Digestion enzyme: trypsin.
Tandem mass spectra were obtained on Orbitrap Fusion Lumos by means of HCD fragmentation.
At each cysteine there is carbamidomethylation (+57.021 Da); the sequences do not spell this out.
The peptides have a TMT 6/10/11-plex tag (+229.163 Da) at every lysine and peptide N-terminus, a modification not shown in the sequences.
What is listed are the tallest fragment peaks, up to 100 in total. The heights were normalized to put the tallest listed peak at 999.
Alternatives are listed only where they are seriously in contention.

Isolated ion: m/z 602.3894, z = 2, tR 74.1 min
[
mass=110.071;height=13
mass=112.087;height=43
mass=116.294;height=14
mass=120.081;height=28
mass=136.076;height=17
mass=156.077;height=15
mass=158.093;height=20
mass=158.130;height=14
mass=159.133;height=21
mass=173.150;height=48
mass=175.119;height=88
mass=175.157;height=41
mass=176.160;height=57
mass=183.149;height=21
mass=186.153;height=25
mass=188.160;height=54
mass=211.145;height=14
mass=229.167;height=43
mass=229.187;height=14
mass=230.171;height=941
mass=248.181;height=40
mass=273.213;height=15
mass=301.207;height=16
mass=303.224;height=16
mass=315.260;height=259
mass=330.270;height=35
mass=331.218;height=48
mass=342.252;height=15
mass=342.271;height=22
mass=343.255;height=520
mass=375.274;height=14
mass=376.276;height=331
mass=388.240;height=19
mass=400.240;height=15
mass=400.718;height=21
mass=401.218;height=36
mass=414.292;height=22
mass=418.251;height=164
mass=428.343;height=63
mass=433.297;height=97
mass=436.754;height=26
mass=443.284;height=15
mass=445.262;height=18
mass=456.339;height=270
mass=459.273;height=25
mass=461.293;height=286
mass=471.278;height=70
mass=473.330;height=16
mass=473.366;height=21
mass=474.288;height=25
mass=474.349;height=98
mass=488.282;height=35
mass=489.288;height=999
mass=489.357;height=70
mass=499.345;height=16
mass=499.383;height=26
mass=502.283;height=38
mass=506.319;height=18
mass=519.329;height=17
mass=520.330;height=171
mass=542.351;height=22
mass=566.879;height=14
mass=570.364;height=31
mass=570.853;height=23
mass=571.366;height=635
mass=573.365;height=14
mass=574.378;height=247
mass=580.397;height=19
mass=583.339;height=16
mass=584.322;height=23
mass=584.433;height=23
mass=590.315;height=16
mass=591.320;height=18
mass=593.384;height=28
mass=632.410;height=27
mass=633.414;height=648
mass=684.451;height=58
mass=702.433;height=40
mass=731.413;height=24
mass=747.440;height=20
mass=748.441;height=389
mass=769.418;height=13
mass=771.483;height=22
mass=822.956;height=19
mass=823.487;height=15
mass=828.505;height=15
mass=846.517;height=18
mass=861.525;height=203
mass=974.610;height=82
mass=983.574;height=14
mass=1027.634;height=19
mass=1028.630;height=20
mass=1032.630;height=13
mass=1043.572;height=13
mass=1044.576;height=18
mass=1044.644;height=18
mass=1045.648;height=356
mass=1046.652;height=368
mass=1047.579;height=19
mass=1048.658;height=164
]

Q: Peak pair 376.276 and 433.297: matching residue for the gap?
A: Here the gap is 57.021, a match for glycine (G) with its residue mass of 57.021.

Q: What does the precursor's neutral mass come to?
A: With 1.00728 as the proton mass, (m/z − 1.00728) × 2 = 1202.764 Da.

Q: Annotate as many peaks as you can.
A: cleaved tag = 230.171, a1 = 315.260, b1 = 343.255, y1 = 376.276, a2 = 428.343, y2 = 433.297, b2 = 456.339, y3 = 520.330, b3 = 571.366, parent-H2O^2+ = 593.384, y4 = 633.414, b4 = 684.451, y5-NH3 = 731.413, y5 = 748.441, b5 = 771.483, b6 = 828.505, y6 = 861.525

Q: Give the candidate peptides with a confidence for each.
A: {"LIN(+0.98)LSGK": "near certain"}

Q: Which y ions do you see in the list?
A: y1, y2, y3, y4, y5 and y6.

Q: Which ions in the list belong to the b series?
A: b1, b2, b3, b4, b5 and b6.

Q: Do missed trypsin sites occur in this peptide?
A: No, none.